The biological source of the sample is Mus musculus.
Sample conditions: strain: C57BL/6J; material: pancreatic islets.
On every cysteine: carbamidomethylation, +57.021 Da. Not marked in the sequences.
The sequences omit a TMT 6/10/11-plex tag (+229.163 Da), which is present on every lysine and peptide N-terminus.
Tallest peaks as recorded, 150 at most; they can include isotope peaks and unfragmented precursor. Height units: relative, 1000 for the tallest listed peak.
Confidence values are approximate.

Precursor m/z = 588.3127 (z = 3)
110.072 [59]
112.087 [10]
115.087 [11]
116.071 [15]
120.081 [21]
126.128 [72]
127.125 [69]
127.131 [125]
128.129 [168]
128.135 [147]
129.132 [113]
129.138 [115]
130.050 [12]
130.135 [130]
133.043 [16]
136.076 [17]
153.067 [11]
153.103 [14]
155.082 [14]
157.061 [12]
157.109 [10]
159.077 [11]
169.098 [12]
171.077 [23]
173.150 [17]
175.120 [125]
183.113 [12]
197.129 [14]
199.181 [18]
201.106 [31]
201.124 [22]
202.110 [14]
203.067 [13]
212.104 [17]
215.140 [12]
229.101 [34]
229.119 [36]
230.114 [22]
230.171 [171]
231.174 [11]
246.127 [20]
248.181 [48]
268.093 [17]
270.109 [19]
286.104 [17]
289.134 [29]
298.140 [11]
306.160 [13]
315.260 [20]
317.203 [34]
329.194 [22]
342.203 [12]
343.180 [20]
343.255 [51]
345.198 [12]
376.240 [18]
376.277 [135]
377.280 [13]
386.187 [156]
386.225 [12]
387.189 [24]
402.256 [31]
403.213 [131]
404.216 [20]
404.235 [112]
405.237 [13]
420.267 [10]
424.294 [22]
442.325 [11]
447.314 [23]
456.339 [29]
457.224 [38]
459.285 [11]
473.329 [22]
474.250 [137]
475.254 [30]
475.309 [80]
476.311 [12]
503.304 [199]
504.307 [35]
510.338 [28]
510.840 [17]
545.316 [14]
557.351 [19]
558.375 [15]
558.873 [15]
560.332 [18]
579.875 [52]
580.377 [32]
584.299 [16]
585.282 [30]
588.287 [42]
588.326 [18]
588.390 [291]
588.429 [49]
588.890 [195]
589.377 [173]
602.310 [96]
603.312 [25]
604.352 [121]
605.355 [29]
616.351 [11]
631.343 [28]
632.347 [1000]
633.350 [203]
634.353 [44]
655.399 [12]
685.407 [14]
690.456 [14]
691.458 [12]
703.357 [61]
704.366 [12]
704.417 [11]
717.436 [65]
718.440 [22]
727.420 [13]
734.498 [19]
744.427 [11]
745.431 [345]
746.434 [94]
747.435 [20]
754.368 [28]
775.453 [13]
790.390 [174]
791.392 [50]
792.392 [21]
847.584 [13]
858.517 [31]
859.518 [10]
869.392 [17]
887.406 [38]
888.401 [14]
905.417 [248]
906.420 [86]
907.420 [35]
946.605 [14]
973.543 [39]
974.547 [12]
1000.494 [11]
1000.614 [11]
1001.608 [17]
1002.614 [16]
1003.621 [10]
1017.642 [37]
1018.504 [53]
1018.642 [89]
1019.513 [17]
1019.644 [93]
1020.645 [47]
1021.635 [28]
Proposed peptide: SSVEIIN(deam)STQAPMR [confident]
Modifications: deamidation on N7
Calculated monoisotopic mass: 1761.9134 Da
Mass error: +1.6 ppm
Protein: Proton-coupled zinc antiporter SLC30A1 (Slc30a1, Q60738)
Protein's organism: Mus musculus
Observed mass: 1761.916 Da
Assignments: 112.087 = imm(R-NH3); 126.128 = reporter; 127.125 = reporter; 127.131 = reporter; 128.129 = reporter; 128.135 = reporter; 129.132 = reporter; 129.138 = reporter; 130.135 = reporter; 157.109 = y1-H2O+; 169.098 = int(AP); 175.120 = y1+; 201.106 = int(PM-CO); 203.067 = int(N(deam)S); 212.104 = int(TQ-H2O); 229.101 = int(PM); 229.119 = y4-NH3++; 230.114 = int(TQ); 230.171 = cleaved tag; 231.174 = cleaved tag iso1; 289.134 = y2-NH3+; 306.160 = y2+; 317.203 = b1+; 342.203 = int(VEI); 343.180 = y6-H2O++; 376.240 = a2+; 386.187 = y3-NH3+; 386.225 = b2-H2O+; 387.189 = y3-NH3+ iso1; 403.213 = y3+; 404.216 = y3+ iso1; 404.235 = b2+; 405.237 = b2+ iso1; 457.224 = y4-NH3+; 474.250 = y4+; 475.254 = y4+ iso1; 475.309 = a3+; 476.311 = a3+ iso1; 503.304 = b3+; 504.307 = b3+ iso1; 585.282 = y5-NH3+; 602.310 = y5+; 603.312 = y5+ iso1; 604.352 = a4+; 605.355 = a4+ iso1; 632.347 = b4+; 633.350 = b4+ iso1; 634.353 = b4+ iso2; 703.357 = y6+; 704.366 = y6+ iso1; 717.436 = a5+; 718.440 = a5+ iso1; 727.420 = b5-H2O+; 745.431 = b5+; 746.434 = b5+ iso1; 747.435 = b5+ iso2; 790.390 = y7+; 791.392 = y7+ iso1; 792.392 = y7+ iso2; 858.517 = b6+; 859.518 = b6+ iso1; 887.406 = y8-H2O+; 888.401 = y8-H2O+ iso1; 905.417 = y8+; 906.420 = y8+ iso1; 907.420 = y8+ iso2; 973.543 = b7+; 974.547 = b7+ iso1; 1000.494 = y9-H2O+; 1018.504 = y9+; 1019.513 = y9+ iso1